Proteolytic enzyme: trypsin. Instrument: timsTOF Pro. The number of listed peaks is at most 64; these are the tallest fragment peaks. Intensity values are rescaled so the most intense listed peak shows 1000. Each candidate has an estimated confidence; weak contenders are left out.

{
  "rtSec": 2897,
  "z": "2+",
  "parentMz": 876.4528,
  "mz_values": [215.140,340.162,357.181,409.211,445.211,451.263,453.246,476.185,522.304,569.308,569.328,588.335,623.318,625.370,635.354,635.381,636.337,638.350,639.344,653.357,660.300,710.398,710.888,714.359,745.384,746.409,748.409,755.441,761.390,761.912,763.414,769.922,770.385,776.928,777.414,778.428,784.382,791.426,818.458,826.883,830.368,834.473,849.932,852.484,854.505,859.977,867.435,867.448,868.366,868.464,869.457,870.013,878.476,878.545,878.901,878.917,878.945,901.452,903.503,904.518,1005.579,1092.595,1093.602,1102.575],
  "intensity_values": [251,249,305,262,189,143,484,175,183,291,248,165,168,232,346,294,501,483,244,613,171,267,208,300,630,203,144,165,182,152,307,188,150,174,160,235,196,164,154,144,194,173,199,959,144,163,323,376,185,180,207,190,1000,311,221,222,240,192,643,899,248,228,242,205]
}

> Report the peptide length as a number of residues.
Peptide length = 16 residues.

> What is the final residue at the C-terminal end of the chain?
That is arginine (R).

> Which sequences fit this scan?
LAMENTSTPTALIFSR
Match probability: 0.99
Also possible: none

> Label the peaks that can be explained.
409.211 is y3 | 522.304 is y4 | 635.381 is y5 | 904.518 is y8 | 1005.579 is y9 | 1092.595 is y10 | 784.382 is y14++ | 445.211 is b4 | 660.300 is b6 | 588.335 is y11-H2O++ | 830.368 is b8-H2O | 867.448 is precursor-H2O++ | 1093.602 is y10 isotope

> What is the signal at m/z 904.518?
What appears at m/z 904.518 is y8, namely the last 8 residues (PTALIFSR), charge 1+.

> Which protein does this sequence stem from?
transketolase (E1I98_10425, A0A4R4GKU8), residues 513 to 528; number of other genes with the same peptide: 3.

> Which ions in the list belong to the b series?
b4 and b6.

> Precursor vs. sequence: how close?
Compared with the calculated m/z (876.4535), the error amounts to -0.8 ppm.